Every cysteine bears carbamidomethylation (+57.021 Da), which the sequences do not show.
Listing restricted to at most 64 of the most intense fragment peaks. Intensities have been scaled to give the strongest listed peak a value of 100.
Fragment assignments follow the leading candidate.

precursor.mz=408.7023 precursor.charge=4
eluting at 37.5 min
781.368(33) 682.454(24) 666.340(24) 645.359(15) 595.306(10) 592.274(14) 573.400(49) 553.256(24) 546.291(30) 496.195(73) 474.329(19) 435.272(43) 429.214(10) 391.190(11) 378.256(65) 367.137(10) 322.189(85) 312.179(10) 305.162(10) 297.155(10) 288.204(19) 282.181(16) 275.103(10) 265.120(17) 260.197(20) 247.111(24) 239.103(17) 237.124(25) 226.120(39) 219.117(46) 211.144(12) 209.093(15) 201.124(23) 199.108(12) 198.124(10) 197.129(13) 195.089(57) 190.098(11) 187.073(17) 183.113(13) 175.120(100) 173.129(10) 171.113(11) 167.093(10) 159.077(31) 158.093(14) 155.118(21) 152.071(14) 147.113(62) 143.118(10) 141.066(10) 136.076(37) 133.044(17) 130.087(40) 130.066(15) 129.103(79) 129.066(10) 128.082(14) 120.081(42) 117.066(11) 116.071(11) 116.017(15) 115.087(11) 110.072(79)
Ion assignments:
175.120,y1
322.189,y2
435.272,y3
595.306,y4
666.340,y5
781.368,y6
391.190,y6(2+)
195.089,b2
496.195,b4
158.093,y1-NH3
305.162,y2-NH3
167.093,a2
429.214,int(NKDA)
110.072,H immonium
120.081,F immonium
133.044,C(cam) immonium
Leading candidate: HGWDINKDACLFR - very high
Mass error: +7.7 ppm
Backbone bonds with an ion: 8 of 12
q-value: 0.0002
Protein: Interferon regulatory factor 1 (IRF1, P10914)
Organism: Homo sapiens
Neutral mass: 1630.780 Da
Residues whose order the peaks leave open: H1-G2, W3-D4, I5-K7

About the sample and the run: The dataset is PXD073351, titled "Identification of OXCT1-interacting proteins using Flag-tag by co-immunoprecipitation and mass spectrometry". Sample species: Homo sapiens. Digest: trypsin. Acquired on Q Exactive HF-X with HCD.